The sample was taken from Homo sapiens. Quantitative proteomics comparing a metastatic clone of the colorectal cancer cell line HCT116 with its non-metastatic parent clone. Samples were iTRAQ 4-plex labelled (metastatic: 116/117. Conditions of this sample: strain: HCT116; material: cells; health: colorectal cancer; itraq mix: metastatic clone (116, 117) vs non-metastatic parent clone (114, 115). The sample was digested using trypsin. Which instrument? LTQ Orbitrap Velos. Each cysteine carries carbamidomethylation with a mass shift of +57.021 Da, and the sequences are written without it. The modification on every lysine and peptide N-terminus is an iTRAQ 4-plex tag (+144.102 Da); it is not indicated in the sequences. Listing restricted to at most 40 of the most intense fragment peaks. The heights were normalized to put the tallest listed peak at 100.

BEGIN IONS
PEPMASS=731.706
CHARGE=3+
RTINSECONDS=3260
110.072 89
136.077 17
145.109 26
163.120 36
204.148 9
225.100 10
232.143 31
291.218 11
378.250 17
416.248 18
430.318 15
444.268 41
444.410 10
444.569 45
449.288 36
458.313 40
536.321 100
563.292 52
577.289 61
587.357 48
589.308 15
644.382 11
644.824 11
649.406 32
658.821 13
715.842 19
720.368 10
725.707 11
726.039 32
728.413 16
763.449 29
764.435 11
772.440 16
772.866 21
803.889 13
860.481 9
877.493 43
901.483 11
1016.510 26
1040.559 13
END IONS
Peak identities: y1 (291.218), y2 (378.250), y3 (449.288), y4 (536.321), y5 (649.406), y6 (763.449), y7 (877.493), y8 (1040.559), y9^2 (589.308), y13^2 (803.889), b1 (232.143), b3 (458.313), b4 (587.357), b5 (644.382), b6 (772.440), b7 (901.483), b8 (1016.510), b9^2 (577.289), b10^2 (658.821), b11^2 (715.842), b12^2 (772.866), a1 (204.148), a3 (430.318), prec-H2O^3 (725.707), prec-NH3^3 (726.039), H immonium (110.072), Y immonium (136.077), whole tag (145.109)
Candidates, best first:
  SLLEGQEDHYNNLSASK - high
Mods: only the fixed ones; Monoisotopic mass: 2192.0953 Da; Share of listed intensity explained: 75%; Cleavages seen: 15 of 16; Taxon: Homo sapiens